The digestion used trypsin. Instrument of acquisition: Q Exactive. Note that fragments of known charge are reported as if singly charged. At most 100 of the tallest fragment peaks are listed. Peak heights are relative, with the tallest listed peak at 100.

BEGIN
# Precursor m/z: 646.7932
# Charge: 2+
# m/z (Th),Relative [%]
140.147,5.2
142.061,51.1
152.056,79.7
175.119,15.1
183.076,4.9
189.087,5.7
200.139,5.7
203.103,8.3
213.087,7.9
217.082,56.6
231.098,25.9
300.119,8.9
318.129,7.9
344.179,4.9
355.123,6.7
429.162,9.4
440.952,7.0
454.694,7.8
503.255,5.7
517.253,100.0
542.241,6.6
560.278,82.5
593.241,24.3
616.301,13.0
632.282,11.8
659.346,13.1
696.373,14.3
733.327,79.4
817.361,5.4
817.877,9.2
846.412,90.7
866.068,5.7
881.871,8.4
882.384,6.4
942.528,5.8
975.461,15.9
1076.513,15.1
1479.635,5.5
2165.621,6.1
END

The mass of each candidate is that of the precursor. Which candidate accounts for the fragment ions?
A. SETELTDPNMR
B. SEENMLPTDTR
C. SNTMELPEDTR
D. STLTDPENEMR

The answer is SETELTDPNMR, option A. Matched b and y ions: 9 for A, 3 for B, 1 for C and 2 for D.

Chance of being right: 0.99
Annotated peaks: 175.119: y1+, 189.087: a2+, 203.103: internal-ET-CO, 213.087: internal-DP, 217.082: b2+, 231.098: internal-ET, 300.119: b3-H2O+, 318.129: b3+, 344.179: internal-TEL, 429.162: b4-H2O+, 517.253: y4+, 542.241: b5-H2O+, 632.282: y5+, 733.327: y6+, 846.412: y7+, 975.461: y8+, 1076.513: y9+